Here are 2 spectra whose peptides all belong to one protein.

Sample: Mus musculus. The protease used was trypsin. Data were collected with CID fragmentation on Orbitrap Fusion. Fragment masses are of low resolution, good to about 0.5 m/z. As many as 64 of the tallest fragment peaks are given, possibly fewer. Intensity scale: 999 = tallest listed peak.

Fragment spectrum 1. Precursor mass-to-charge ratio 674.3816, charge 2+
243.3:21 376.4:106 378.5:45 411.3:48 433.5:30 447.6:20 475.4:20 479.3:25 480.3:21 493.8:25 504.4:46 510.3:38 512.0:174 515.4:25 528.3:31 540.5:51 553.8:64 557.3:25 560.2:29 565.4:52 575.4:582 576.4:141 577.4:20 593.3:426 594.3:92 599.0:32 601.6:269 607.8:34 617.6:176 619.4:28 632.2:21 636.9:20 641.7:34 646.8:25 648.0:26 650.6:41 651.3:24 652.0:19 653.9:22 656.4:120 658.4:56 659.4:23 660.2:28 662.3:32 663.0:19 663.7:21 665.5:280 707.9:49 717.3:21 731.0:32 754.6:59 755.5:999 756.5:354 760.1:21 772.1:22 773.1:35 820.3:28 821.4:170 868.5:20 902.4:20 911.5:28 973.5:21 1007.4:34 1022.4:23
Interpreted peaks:
376.4 y1
433.5 y2
504.4 y3
601.6 y4
658.4 y5
755.5 y6
512.0 y9++
617.6 y12++
480.3 b7
593.3 b8
575.4 b8-H2O
665.5 precursor-H2O++
576.4 b8-H2O isotope
594.3 b8 isotope
659.4 y5 isotope
756.5 y6 isotope
Proposed sequence: GGPGGPGLPGPAGK[TMT6plex]
How sure: near certain

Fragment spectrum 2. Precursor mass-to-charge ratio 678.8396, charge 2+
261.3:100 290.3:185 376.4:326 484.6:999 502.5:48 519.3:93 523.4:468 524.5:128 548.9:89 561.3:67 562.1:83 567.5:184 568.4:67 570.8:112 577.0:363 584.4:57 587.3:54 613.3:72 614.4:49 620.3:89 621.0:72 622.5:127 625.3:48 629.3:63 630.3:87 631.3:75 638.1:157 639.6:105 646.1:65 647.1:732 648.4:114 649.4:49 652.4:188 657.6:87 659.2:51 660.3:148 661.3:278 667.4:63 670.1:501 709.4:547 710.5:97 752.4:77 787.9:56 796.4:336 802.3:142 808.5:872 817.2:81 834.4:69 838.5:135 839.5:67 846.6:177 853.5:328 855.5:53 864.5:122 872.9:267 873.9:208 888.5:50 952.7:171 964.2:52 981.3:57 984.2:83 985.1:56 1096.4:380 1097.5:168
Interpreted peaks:
376.4 y1
523.4 y2
652.4 y3
709.4 y4
838.5 y5
952.7 y6
1096.4 y8
548.9 y8++
622.5 y9++
261.3 b2
519.3 b5
648.4 b6
834.4 b8
981.3 b9
630.3 b6-H2O
817.2 b8-NH3
290.3 a3
620.3 a6
670.1 precursor-H2O++
524.5 y2 isotope
649.4 b6 isotope
710.5 y4 isotope
839.5 y5 isotope
1097.5 y8 isotope
Proposed sequence: LM[Oxidation]GSNEGEFK[TMT6plex]
How sure: near certain

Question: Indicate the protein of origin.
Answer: Collagen alpha-1(III) chain (Col3a1, P08121).

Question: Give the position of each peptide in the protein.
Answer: GGPGGPGLPGPAGK (596-609), LMGSNEGEFK (1390-1399).

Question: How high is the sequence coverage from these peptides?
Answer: Sequence coverage is 2% (24 of 1464 residues).